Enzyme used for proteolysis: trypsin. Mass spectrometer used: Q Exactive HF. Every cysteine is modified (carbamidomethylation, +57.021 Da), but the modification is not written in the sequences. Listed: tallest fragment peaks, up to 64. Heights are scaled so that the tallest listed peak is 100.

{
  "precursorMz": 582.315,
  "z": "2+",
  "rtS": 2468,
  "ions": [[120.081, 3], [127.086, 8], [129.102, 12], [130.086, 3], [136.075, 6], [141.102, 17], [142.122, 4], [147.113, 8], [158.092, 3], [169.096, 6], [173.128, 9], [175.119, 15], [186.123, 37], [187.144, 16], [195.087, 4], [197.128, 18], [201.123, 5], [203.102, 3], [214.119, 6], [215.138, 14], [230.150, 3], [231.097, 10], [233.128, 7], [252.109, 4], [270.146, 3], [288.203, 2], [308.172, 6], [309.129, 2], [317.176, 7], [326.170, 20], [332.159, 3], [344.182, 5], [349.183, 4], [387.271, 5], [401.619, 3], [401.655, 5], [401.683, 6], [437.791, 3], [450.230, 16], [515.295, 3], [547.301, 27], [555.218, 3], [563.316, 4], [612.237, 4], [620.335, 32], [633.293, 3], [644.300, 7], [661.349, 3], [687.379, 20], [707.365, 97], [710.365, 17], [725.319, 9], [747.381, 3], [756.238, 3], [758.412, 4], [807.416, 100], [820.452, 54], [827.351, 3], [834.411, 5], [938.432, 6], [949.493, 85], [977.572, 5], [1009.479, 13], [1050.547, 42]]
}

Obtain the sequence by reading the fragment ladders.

A neutral mass of 1162.615 Da follows from the precursor at m/z 582.315 with charge 2+.

The y ions, taken from the C-terminus, build up from water plus a proton (19.018):
y1 175.119: +156.101 = R
y3 349.183: +174.064 = a mass that would fit S + S
y4 450.230: +101.047 = T
y5 563.316: +113.086 = L/I
y6 620.335: +57.019 = G
y7 707.365: +87.030 = S
y8 820.452: +113.087 = L/I
y9 949.493: +129.041 = E
y10 1050.547: +101.054 = T
Going from the last y ion to the whole peptide (MH+): 113.08 = L/I

b ions read from the N-terminal end; the starting point is a proton (1.007):
b2 215.138: +214.131 = a gap that could be L/I + T
b3 344.182: +129.044 = E

Combined: LTELSGLT[174.064]R. These steps give only the mass of each gap. Any L could be I.

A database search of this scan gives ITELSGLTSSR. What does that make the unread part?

174.064 Da is SS, whose residues add up to 174.064.
Calculated mass 1162.619 Da; observed 1162.615 Da.

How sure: 0.99
Annotated peaks: 175.119 is y1 +R, 349.183 is y3 +SS, 450.230 is y4 +T, 563.316 is y5 +L, 620.335 is y6 +G, 707.365 is y7 +S, 820.452 is y8 +L, 949.493 is y9 +E, 1050.547 is y10 +T, 215.138 is b2 +IT, 344.182 is b3 +E, 158.092 is y1-17, 332.159 is y3-17, 197.128 is b2-18, 326.170 is b3-18, 187.144 is a2, 173.128 is int. LS-28, 201.123 is int. LS, 203.102 is int. TE-28, 231.097 is int. TE